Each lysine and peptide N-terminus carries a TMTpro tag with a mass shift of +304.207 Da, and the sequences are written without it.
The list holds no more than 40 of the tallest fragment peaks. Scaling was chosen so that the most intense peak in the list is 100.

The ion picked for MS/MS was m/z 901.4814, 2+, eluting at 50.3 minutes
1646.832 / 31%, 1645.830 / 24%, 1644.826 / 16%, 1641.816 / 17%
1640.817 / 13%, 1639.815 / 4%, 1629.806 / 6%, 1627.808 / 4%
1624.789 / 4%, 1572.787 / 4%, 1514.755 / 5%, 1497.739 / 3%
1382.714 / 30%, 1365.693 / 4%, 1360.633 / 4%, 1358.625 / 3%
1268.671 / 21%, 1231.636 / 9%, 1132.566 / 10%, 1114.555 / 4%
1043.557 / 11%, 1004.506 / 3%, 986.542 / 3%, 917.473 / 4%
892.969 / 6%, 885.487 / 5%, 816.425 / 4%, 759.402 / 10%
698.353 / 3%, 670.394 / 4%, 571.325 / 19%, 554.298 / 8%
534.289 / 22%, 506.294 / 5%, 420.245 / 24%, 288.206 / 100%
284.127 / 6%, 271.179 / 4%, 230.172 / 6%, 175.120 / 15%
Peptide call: DNPQGTSQVPADLR, high
Formula: C69[13C]7H125N21[15N]2O27
Bonds covered: 10 of 13
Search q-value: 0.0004
Ion assignments: 175.120 (y1), 271.179 (y2-17), 284.127 (int(PAD)), 288.206 (y2), 420.245 (b1), 506.294 (a2), 534.289 (b2), 554.298 (y5-17), 571.325 (y5), 670.394 (y6), 759.402 (b4), 816.425 (b5), 885.487 (y8), 892.969 (precursor-17^2), 917.473 (b6), 986.542 (y9), 1004.506 (b7), 1043.557 (y10), 1114.555 (b8-18), 1132.566 (b8), 1231.636 (b9), 1268.671 (y12), 1365.693 (y13-17), 1382.714 (y13), 1497.739 (b12-17), 1514.755 (b12)

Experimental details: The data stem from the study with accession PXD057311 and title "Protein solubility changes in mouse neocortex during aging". Species sampled: Mus musculus. The sample: run type: fraction series; material: neocortex; fraction: basic pH fraction 30. Proteins were proteolysed with trypsin. The instrument in this experiment was Orbitrap Exploris 480; ions were fragmented by HCD.